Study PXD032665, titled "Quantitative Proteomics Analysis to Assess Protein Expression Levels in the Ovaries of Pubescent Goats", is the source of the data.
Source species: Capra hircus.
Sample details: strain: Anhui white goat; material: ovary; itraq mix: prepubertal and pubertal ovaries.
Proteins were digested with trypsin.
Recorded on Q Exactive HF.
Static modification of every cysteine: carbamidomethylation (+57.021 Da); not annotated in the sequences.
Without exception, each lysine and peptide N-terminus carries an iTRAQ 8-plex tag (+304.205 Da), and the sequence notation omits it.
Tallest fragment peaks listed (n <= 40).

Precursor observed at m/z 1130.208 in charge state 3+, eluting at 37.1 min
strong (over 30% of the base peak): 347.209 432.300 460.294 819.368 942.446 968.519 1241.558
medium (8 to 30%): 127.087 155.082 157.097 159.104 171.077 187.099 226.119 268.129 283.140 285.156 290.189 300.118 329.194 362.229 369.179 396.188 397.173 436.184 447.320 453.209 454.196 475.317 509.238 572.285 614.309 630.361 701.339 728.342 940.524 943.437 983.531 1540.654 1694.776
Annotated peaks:
226.119: GAP internal
268.129: P[Oxidation]GP internal
283.140: GPQ internal
300.118: P[Oxidation]GE internal
329.194: y3
362.229: b1
396.188: QGPP[Oxidation] internal
397.173: PP[Oxidation]GE internal
447.320: a2
475.317: b2
509.238: P[Oxidation]GPP[Oxidation]GA internal
614.309: y6
701.339: y7
819.368: y17^2
942.446: y10
983.531: b8
1241.558: y13
1540.654: y16
1694.776: y18
Peptide call: GLP[Oxidation]GPP[Oxidation]GAPGPQGFQGPP[Oxidation]GEP[Oxidation]GEP[Oxidation]GASGPMGPR
Estimated confidence: 30%
Close rivals: none close
Observed mass: 3387.602 Da